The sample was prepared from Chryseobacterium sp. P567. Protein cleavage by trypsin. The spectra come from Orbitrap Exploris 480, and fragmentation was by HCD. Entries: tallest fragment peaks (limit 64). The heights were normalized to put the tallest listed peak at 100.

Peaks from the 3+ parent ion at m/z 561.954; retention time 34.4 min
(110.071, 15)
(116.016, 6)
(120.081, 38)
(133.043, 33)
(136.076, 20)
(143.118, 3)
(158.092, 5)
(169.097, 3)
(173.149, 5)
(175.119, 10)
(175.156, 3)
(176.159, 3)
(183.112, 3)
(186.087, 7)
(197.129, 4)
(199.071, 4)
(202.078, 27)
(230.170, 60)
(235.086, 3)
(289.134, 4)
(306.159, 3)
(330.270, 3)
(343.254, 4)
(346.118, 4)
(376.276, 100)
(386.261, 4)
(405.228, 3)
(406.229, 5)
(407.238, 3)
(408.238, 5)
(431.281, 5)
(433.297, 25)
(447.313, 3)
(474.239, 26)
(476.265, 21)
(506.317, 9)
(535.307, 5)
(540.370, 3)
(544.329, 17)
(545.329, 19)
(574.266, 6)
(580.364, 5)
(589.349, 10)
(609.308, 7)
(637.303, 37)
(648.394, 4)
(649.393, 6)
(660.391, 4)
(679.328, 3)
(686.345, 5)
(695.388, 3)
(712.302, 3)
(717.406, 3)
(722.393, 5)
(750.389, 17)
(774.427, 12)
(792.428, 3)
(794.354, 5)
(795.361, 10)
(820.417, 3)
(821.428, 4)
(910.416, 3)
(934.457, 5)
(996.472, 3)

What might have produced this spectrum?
{"[TMT6plex]-EDYLC[Carbamidomethyl]GQIGLMR": "99%"}

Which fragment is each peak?
175.119 (y1), 306.159 (y2), 476.265 (y4), 589.349 (y5), 717.406 (y6), 774.427 (y7), 934.457 (y8), 474.239 (b2), 637.303 (b3), 750.389 (b4), 910.416 (b5), 158.092 (y1-NH3), 289.134 (y2-NH3), 609.308 (a3), 722.393 (a4), 346.118 (int C[Carbamidomethyl]GQ), 133.043 (Imm-C(cam)), 136.076 (Imm-Y), 230.170 (intact tag)